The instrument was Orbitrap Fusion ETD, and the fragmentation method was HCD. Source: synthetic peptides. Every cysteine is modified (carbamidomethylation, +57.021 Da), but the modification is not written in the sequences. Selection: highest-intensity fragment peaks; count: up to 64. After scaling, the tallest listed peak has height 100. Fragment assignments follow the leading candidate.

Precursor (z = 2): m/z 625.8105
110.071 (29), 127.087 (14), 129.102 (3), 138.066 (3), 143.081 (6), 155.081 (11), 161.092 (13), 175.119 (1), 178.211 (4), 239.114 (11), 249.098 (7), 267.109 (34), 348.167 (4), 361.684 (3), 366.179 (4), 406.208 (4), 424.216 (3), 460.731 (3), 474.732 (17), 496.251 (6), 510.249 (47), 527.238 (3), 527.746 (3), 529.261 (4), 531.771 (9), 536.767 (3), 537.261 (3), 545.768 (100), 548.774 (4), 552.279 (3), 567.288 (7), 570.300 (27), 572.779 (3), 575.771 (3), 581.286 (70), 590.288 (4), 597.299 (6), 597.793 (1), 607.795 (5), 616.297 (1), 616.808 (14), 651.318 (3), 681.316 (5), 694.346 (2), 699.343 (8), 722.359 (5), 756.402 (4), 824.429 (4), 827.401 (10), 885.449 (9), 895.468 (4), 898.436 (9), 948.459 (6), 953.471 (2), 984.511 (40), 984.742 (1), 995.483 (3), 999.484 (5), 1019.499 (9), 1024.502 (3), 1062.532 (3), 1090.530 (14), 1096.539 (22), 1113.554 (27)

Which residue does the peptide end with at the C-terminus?
Alanine, symbol A.

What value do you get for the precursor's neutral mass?
1249.606 Da; that is (m/z − 1.00728) times 2.

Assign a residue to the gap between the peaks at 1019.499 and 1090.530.
Observed 71.031, residue mass 71.037, matched to alanine (A).

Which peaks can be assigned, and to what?
y2: 161.092
y6: 529.261
y8: 756.402
y9: 885.449
y10: 984.511
y11: 1113.554
b2: 267.109
b3: 366.179
b5: 651.318
b6: 722.359
b6++: 361.684
b8: 948.459
b8++: 474.732
b9: 1019.499
b9++: 510.249
b10: 1090.530
b10++: 545.768
b11++: 581.286
y2-H2O: 143.081
y11-NH3++: 548.774
b2-H2O: 249.098
b3-H2O: 348.167
b10-H2O++: 536.767
b10-NH3++: 537.261
b11-NH3++: 572.779
a2: 239.114
a10: 1062.532
prec-H2O++: 616.808
imm H: 110.071

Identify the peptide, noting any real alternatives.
{"HEVERAPEAAAA": "very high"}

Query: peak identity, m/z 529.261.
The ion y6 gives the peak at m/z 529.261; it corresponds to the last 6 residues (PEAAAA), charge 1+.

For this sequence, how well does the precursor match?
The calculated m/z comes out at 625.8098, for an error of +1.1 ppm.